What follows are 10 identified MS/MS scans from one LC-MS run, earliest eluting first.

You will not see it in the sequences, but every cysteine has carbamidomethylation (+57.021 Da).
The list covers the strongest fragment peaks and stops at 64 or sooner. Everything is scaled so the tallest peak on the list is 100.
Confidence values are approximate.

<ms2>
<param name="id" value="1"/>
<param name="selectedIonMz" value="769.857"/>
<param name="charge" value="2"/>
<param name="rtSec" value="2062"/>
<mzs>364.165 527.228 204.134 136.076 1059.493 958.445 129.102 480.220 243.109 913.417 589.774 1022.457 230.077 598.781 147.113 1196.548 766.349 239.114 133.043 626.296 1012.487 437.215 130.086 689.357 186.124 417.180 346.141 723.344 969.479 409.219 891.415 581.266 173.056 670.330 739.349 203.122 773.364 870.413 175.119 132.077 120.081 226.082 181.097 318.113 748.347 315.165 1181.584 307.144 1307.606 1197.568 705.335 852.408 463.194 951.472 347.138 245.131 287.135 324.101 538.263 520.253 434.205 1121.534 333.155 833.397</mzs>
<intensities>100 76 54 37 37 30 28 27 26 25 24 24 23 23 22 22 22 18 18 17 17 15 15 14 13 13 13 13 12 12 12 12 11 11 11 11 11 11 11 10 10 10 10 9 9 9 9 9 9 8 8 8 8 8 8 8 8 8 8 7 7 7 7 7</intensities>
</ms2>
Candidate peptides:
#1 [Carbamyl]-EGIHTGQFVYCGK | 99%
Molecular formula: C67H99N19O21S
Explained intensity: 69%
Cleavages seen: 11 of 12
Source protein: Large ribosomal subunit protein uL2 (RPL8, P62917)
Taxon: Homo sapiens
Explained peaks: 120.081 Imm-F | 129.102 y1-H2O | 130.086 y1-NH3 | 133.043 Imm-C(cam) | 136.076 Imm-Y | 147.113 y1 | 173.056 b1 | 186.124 y2-H2O | 204.134 y2 | 230.077 b2 | 239.114 int HT | 287.135 int TGQ | 315.165 a3 | 324.101 int YC | 333.155 int GQF | 347.138 y3-NH3 | 364.165 y3 | 409.219 int GIHT | 434.205 int TGQF | 480.220 b4 | 527.228 y4 | 538.263 int QFVY | 581.266 b5 | 589.774 y10-H2O 2+ | 598.781 y10 2+ | 626.296 y5 | 766.349 b7 | 773.364 y6 | 913.417 b8 | 958.445 y8 | 1012.487 b9 | 1059.493 y9 | 1196.548 y10

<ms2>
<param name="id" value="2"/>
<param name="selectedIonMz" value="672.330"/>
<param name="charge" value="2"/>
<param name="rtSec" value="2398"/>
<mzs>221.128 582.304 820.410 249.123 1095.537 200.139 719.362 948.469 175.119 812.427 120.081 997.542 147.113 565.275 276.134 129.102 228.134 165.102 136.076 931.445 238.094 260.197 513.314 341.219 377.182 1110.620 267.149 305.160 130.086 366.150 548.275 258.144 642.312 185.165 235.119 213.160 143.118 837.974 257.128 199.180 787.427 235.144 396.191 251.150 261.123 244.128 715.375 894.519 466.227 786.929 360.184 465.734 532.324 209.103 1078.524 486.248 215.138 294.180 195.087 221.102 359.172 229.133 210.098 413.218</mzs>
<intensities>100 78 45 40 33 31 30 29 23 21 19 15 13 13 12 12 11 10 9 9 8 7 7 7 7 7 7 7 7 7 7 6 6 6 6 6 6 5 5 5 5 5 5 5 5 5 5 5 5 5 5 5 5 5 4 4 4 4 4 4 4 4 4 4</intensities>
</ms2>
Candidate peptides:
#1 TFFQTHPYFR | 99%
Molecular formula: C66H86N16O15
Explained intensity: 62%
Cleavages seen: 6 of 9
Source protein: Interferon-induced GTP-binding protein Mx2 (MX2, P20592)
Taxon: Homo sapiens
Explained peaks: 120.081 Imm-F | 136.076 Imm-Y | 175.119 y1 | 221.128 a2 | 235.119 int HP | 249.123 b2 | 261.123 int PY | 276.134 int FQ | 305.160 y2-NH3 | 359.172 int FQT-H2O | 360.184 y5 2+ | 377.182 int FQT | 396.191 b3 | 465.734 y7-H2O 2+ | 466.227 y7-NH3 2+ | 548.275 y8 2+ | 565.275 y4-NH3 | 582.304 y4 | 719.362 y5 | 820.410 y6 | 931.445 y7-NH3 | 948.469 y7 | 1095.537 y8

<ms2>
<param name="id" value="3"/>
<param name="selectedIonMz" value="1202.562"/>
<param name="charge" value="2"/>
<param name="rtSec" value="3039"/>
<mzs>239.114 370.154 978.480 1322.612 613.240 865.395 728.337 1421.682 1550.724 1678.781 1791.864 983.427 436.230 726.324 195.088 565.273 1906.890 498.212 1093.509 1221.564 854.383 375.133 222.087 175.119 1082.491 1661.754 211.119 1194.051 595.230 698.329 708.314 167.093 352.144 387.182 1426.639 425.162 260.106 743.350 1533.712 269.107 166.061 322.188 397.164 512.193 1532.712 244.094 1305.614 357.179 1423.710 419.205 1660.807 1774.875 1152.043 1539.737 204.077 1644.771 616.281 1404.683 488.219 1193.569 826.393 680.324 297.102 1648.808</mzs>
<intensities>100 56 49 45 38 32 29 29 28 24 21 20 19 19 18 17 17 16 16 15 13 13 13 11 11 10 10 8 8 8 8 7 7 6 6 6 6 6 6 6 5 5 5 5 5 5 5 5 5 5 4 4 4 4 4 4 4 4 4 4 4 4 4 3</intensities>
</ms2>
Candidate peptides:
#1 THMQDLQEVTQDLHYENFR | 90%
Molecular formula: C103H154N30O35S
Explained intensity: 87%
Cleavages seen: 17 of 18
Source protein: Septin-2 (SEPTIN2, Q15019)
Taxon: Homo sapiens
Explained peaks: 175.119 y1 | 211.119 a2 | 239.114 b2 | 244.094 int QD | 260.106 int MQ | 269.107 int HM | 322.188 y2 | 352.144 b3-H2O | 357.179 int QDL | 370.154 b3 | 375.133 int MQD | 397.164 int HMQ | 419.205 y3-NH3 | 436.230 y3 | 488.219 int MQDL | 498.212 b4 | 512.193 int HMQD | 565.273 y4 | 595.230 b5-H2O | 613.240 b5 | 698.329 a6 | 708.314 b6-H2O | 726.324 b6 | 728.337 y5 | 826.393 a7 | 854.383 b7 | 865.395 y6 | 978.480 y7 | 983.427 b8 | 1082.491 b9 | 1093.509 y8 | 1194.051 precursor-NH3 2+ | 1221.564 y9 | 1322.612 y10 | 1421.682 y11 | 1426.639 b12 | 1532.712 y12-H2O | 1533.712 y12-H2O iso1 | 1550.724 y12 | 1661.754 y13-NH3 | 1678.781 y13 | 1791.864 y14 | 1906.890 y15

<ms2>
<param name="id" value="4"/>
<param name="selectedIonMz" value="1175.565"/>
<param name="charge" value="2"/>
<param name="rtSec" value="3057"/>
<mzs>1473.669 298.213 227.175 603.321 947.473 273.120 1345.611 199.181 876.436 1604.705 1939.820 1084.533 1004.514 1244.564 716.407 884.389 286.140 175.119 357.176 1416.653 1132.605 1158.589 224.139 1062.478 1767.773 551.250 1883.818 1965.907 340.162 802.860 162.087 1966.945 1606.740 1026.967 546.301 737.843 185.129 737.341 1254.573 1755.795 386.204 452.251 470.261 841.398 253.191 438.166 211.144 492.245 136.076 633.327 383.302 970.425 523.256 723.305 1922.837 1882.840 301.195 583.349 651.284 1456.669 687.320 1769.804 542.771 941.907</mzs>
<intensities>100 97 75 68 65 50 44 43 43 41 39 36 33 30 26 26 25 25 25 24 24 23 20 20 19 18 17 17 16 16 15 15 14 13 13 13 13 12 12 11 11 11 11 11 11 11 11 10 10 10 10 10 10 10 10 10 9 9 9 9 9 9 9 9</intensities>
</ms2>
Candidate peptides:
#1 ILALGDYMGATCHACIGGTNVR | 99%
Molecular formula: C98H160N30O31S3
Explained intensity: 69%
Cleavages seen: 17 of 21
Source protein: Eukaryotic initiation factor 4A-II (EIF4A2, Q14240)
Taxon: Homo sapiens
Explained peaks: 136.076 Imm-Y | 175.119 y1 | 185.129 int LA | 199.181 a2 | 227.175 b2 | 273.120 int GTN | 286.140 int LGD | 298.213 b3 | 357.176 int ALGD | 546.301 y5 | 583.349 b6 | 603.321 y6 | 716.407 y7 | 737.341 y14 2+ | 737.843 b14 2+ | 802.860 y15 2+ | 876.436 y8 | 884.389 y16 2+ | 941.907 y17 2+ | 947.473 y9 | 1062.478 y20 2+ | 1084.533 y10 | 1244.564 y11 | 1345.611 y12 | 1416.653 y13 | 1456.669 b14-H2O | 1473.669 y14 | 1604.705 y15 | 1767.773 y16 | 1939.820 y18

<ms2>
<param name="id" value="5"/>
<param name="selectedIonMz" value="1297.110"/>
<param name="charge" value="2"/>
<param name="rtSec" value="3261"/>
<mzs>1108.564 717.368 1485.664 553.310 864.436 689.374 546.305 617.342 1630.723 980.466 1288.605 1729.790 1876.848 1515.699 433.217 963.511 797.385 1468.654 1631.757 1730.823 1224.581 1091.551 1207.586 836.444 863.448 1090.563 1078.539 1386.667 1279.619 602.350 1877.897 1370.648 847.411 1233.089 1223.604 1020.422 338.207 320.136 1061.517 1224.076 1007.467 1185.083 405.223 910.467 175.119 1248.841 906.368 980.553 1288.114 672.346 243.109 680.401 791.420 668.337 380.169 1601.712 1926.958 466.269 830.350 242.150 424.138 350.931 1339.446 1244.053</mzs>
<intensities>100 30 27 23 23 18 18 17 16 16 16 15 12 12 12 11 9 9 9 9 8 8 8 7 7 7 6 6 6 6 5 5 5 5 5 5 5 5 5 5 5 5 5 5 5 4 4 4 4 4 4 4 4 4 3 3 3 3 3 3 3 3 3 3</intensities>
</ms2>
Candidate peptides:
#1 [Gln->pyro-Glu]-QLIQNHFVDEYDPTIEDSYRK | 99%
Molecular formula: C116H169N29O39
Explained intensity: 72%
Cleavages seen: 15 of 20
Explained peaks: 242.150 int IQ | 243.109 int QN | 338.207 b3 | 380.169 int QNH | 466.269 b4 | 553.310 y4 | 668.337 y5 | 689.374 a6 | 717.368 b6 | 797.385 y6 | 836.444 a7 | 847.411 b7-NH3 | 864.436 b7 | 910.467 y7 | 963.511 b8 | 1007.467 y16 2+ | 1061.517 b9-NH3 | 1078.539 b9 | 1090.563 y9-H2O | 1091.551 y9-NH3 | 1108.564 y9 | 1207.586 b10 | 1223.604 y10 | 1224.076 b20 2+ | 1224.581 b20 2+ iso1 | 1233.089 y20-NH3 2+ | 1288.114 precursor-H2O 2+ | 1288.605 precursor-NH3 2+ | 1370.648 b11 | 1386.667 y11 | 1468.654 b12-NH3 | 1485.664 b12 | 1515.699 y12 | 1630.723 y13 | 1729.790 y14 | 1876.848 y15

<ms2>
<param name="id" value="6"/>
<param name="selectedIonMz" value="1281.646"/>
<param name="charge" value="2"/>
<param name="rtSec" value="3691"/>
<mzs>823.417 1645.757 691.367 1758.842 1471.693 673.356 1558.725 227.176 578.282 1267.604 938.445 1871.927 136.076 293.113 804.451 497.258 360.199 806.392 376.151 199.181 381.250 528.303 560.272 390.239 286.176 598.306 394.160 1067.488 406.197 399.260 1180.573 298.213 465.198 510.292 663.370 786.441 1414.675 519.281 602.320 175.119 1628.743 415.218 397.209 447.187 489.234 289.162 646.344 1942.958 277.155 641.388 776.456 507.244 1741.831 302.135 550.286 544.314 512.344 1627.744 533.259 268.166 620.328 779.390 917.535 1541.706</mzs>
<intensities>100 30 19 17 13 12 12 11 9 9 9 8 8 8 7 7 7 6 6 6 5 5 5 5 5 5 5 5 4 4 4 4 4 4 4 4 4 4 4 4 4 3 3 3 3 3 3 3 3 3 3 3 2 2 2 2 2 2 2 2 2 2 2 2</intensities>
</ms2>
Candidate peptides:
#1 LLYETALLSSGFSLEDPQTHANR | 99%
Molecular formula: C113H176N30O38
Explained intensity: 87%
Cleavages seen: 20 of 22
Source protein: Heat shock protein HSP 90-alpha (HSP90AA1, P07900)
Taxon: Homo sapiens
Explained peaks: 136.076 Imm-Y | 175.119 y1 | 199.181 a2 | 227.176 b2 | 268.166 int TAL-H2O | 277.155 int LY | 286.176 int TAL | 289.162 y2 | 293.113 int YE | 298.213 int ALL | 302.135 int ETA | 360.199 y3 | 376.151 int YET-H2O | 390.239 b3 | 394.160 int YET | 399.260 int TALL | 406.197 int LYE | 415.218 int ETAL | 465.198 int YETA | 497.258 y4 | 507.244 int LYET | 519.281 b4 | 598.306 y5 | 602.320 b5-H2O | 620.328 b5 | 663.370 a6 | 673.356 b6-H2O | 691.367 b6 | 776.456 a7 | 786.441 b7-H2O | 804.451 b7 | 806.392 y7-NH3 | 823.417 y7 | 917.535 b8 | 938.445 y8 | 1067.488 y9 | 1180.573 y10 | 1267.604 y11 | 1414.675 y12 | 1471.693 y13 | 1541.706 y14-NH3 | 1558.725 y14 | 1627.744 y15-H2O | 1628.743 y15-NH3 | 1645.757 y15 | 1758.842 y16 | 1871.927 y17 | 1942.958 y18

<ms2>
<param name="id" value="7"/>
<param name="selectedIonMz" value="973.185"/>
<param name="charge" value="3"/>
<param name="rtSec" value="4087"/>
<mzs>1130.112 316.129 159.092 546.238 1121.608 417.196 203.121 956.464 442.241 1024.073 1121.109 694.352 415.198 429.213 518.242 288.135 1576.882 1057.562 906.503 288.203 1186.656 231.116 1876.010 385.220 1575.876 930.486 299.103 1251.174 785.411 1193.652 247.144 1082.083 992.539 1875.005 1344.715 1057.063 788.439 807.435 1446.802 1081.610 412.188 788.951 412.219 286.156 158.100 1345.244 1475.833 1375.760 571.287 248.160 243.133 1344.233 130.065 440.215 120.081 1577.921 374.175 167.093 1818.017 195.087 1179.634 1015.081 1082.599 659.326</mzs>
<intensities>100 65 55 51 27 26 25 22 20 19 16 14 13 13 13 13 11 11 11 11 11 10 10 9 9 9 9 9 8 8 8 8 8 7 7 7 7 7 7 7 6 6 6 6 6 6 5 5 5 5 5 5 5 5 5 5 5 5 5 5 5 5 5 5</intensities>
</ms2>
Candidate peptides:
#1 MVWEIPDGGLMLPLREPVVTLEGHTK | 90%
Molecular formula: C132H213N33O37S2
Explained intensity: 69%
Cleavages seen: 11 of 25
Source protein: Coronin-1A (CORO1A, P31146)
Taxon: Homo sapiens
Explained peaks: 159.092 Imm-W | 167.093 int GH-CO | 195.087 int GH | 203.121 a2 | 231.116 b2 | 243.133 int EI | 248.160 y2 | 286.156 int VW | 288.135 int WE-CO | 316.129 int WE | 385.220 y3 | 415.198 int VWE | 417.196 b3 | 429.213 int WEI | 440.215 int PDGGL | 442.241 y4 | 518.242 a4 | 546.238 b4 | 571.287 y5 | 659.326 b5 | 785.411 y7 | 788.439 y14 2+ | 1024.073 y19 2+ | 1121.109 y21-H2O 2+ | 1121.608 y21-NH3 2+ | 1130.112 y21 2+ | 1186.656 y22 2+ | 1251.174 y23 2+ | 1575.876 y14 | 1576.882 y14 iso1

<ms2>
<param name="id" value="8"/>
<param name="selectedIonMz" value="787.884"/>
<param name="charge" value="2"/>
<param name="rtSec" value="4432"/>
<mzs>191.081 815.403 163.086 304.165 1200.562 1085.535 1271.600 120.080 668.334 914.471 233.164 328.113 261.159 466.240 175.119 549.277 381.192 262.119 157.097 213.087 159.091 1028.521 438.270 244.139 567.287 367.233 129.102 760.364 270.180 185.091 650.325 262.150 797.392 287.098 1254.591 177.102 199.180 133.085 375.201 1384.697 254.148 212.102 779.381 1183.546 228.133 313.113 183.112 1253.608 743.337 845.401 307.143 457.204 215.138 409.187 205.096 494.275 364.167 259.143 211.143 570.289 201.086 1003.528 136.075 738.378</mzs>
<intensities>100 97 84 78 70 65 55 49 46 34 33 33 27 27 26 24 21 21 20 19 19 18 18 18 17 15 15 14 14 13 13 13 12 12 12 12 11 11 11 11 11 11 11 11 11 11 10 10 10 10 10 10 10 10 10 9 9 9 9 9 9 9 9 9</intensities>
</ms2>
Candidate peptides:
#1 [Carbamyl]-FLADGNVFTTGFSR | 99%
Molecular formula: C71H103N19O22
Explained intensity: 64%
Cleavages seen: 12 of 13
Source protein: Coronin-1C (CORO1C, Q9ULV4)
Taxon: Homo sapiens
Explained peaks: 120.080 Imm-F | 163.086 a1 | 175.119 y1 | 177.102 int GF-CO | 191.081 b1 | 205.096 int GF | 244.139 y2-H2O | 262.150 y2 | 287.098 int DGN | 304.165 b2 | 375.201 b3 | 466.240 y4 | 549.277 y5-H2O | 567.287 y5 | 650.325 y6-H2O | 668.334 y6 | 743.337 b7-NH3 | 760.364 b7 | 797.392 y7-H2O | 815.403 y7 | 914.471 y8 | 1028.521 y9 | 1085.535 y10 | 1183.546 y11-NH3 | 1200.562 y11 | 1271.600 y12

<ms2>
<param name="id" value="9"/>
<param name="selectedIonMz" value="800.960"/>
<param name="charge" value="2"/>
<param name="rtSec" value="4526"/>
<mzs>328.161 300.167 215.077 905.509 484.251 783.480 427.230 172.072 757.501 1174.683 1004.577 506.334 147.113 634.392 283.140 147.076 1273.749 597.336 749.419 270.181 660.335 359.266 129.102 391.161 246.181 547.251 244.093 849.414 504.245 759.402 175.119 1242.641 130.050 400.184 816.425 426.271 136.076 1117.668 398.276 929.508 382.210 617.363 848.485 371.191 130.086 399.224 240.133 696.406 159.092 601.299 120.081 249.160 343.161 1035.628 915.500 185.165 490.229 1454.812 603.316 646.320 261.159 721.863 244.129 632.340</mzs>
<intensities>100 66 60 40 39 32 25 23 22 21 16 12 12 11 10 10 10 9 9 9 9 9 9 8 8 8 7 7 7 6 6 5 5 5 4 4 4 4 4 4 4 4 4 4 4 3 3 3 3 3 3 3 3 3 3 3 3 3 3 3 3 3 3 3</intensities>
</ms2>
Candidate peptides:
#1 [Carbamyl]-GNIVGLVGVDQFLVK | 99%
Molecular formula: C73H121N19O21
Explained intensity: 73%
Cleavages seen: 13 of 14
Source protein: Elongation factor 2 (EEF2, P13639)
Taxon: Homo sapiens
Explained peaks: 120.081 Imm-F | 129.102 y1-H2O | 130.086 y1-NH3 | 147.113 y1 | 215.077 b2 | 244.093 int DQ | 246.181 y2 | 261.159 int FL | 270.181 int IVG | 300.167 a3 | 328.161 b3 | 343.161 int VDQ | 359.266 y3 | 371.191 int VGVD | 391.161 int DQF | 400.184 int GVDQ | 427.230 b4 | 484.251 b5 | 490.229 int VDQF | 504.245 int DQFL | 506.334 y4 | 597.336 b6 | 617.363 y5-NH3 | 634.392 y5 | 696.406 b7 | 749.419 y6 | 848.485 y7 | 905.509 y8 | 1004.577 y9 | 1117.668 y10 | 1174.683 y11 | 1242.641 b12 | 1273.749 y12 | 1454.812 b14

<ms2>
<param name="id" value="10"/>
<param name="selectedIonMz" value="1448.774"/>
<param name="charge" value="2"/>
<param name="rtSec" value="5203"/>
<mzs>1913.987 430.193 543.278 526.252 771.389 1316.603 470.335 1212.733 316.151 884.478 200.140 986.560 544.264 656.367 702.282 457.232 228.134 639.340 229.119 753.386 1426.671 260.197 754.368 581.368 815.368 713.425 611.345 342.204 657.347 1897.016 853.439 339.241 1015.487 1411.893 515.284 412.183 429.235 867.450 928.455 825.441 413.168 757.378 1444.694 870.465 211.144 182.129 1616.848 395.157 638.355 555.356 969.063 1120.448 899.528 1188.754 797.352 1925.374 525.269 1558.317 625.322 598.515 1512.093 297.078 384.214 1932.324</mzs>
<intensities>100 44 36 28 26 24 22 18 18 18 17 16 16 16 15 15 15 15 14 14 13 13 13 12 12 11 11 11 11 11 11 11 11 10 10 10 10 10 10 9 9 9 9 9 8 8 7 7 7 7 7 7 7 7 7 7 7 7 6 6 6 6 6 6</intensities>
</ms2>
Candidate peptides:
#1 NLSDLIDLVPSLCEDLLSSVDQPLKI | 90%
Molecular formula: C127H214N30O44S
Explained intensity: 69%
Cleavages seen: 14 of 25
Source protein: F-actin-capping protein subunit beta (CAPZB, P47756)
Taxon: Homo sapiens
Explained peaks: 200.140 a2 | 211.144 int PL | 228.134 b2 | 229.119 int DL | 260.197 y2 | 316.151 int LSD | 339.241 int PLK | 342.204 int DLI | 412.183 b4-H2O | 413.168 b4-NH3 | 429.235 int LSDL | 430.193 b4 | 457.232 int DLID | 470.335 y4 | 515.284 a5 | 525.269 b5-H2O | 526.252 b5-NH3 | 543.278 b5 | 581.368 y5-NH3 | 638.355 b6-H2O | 639.340 b6-NH3 | 656.367 b6 | 702.282 int PSLCED | 713.425 y6 | 753.386 b7-H2O | 754.368 b7-NH3 | 771.389 b7 | 867.450 b8-NH3 | 884.478 b8 | 899.528 y8 | 986.560 y9 | 1212.733 y11 | 1616.848 y14 | 1913.987 y17

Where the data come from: The sample under study is from Homo sapiens. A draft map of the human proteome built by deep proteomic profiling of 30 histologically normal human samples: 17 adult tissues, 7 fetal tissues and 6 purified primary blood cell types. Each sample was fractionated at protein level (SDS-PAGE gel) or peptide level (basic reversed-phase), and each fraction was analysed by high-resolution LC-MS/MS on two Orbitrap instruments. Fragmentation: HCD.